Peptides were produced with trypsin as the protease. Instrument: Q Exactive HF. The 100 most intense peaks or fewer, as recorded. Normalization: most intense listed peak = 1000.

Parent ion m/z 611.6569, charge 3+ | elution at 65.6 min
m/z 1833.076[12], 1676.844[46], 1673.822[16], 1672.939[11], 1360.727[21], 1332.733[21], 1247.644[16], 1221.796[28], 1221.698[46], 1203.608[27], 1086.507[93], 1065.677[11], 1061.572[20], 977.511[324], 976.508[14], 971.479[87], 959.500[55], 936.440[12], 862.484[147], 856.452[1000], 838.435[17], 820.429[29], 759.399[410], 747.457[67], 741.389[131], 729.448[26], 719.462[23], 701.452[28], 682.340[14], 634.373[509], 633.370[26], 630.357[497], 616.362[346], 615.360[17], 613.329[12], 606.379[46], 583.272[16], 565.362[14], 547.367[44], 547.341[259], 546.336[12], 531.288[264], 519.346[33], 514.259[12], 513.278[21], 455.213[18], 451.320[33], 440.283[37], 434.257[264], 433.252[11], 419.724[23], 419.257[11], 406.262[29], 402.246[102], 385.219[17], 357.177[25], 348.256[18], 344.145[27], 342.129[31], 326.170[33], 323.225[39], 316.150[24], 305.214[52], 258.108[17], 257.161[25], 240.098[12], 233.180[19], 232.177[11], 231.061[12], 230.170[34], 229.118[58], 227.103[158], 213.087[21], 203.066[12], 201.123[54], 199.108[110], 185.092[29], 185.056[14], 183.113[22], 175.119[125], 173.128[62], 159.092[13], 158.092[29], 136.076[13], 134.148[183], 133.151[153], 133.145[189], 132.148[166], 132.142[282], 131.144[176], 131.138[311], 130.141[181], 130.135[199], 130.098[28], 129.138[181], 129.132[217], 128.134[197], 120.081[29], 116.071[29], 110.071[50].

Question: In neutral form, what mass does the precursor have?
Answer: Using (m/z − 1.00728) × 3, the mass is 1831.949 Da.

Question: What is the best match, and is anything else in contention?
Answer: (+304.21)-ELSLDDPEVEQVR
Estimated probability: 99%

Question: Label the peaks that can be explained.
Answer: y7 = 856.452 | b3 = 634.373 | y5 = 630.357 | y6 = 759.399 | b3-H2O = 616.362 | b6 = 977.511 | tag reporter = 131.138 | tag reporter = 132.142 | b1 = 434.257 | y4 = 531.288 | b2 = 547.341 | tag reporter = 129.132 | tag reporter = 130.135 | tag reporter = 128.134 | tag reporter = 133.145 | tag reporter = 134.148 | tag reporter = 129.138 | tag reporter = 130.141 | tag reporter = 131.144 | tag reporter = 132.148 | internal PE = 227.103 | tag reporter = 133.151 | b5 = 862.484 | y6-H2O = 741.389 | y1 = 175.119 | internal PE-CO = 199.108 | y3 = 402.246 | y9 = 1086.507 | y8 = 971.479 | b4 = 747.457 | internal LS-CO = 173.128 | internal LD = 229.118 | b6-H2O = 959.500 | internal LS = 201.123 | whole tag = 305.214 | a3 = 606.379 | a2 = 519.346 | internal PEV = 326.170 | internal DPE = 342.129 | a1 = 406.262 | internal DP-CO = 185.092 | y1-NH3 = 158.092 | internal LDD = 344.145 | b8 = 1203.608 | b4-H2O = 729.448 | y2-NH3 = 257.161 | internal VEQ = 357.177 | internal SLD = 316.150 | y7-H2O++ = 419.724 | a4 = 719.462 | internal LS-H2O = 183.113 | internal DP = 213.087 | y4-H2O = 513.278 | internal PEVE = 455.213 | y3-NH3 = 385.219 | y7-H2O = 838.435 | internal EQ = 258.108 | internal PEVEQ = 583.272 | internal PEVEQV = 682.340 | internal DD-CO = 203.066 | y5-NH3 = 613.329 | internal DD = 231.061 | y4-NH3 = 514.259 | internal EQ-H2O = 240.098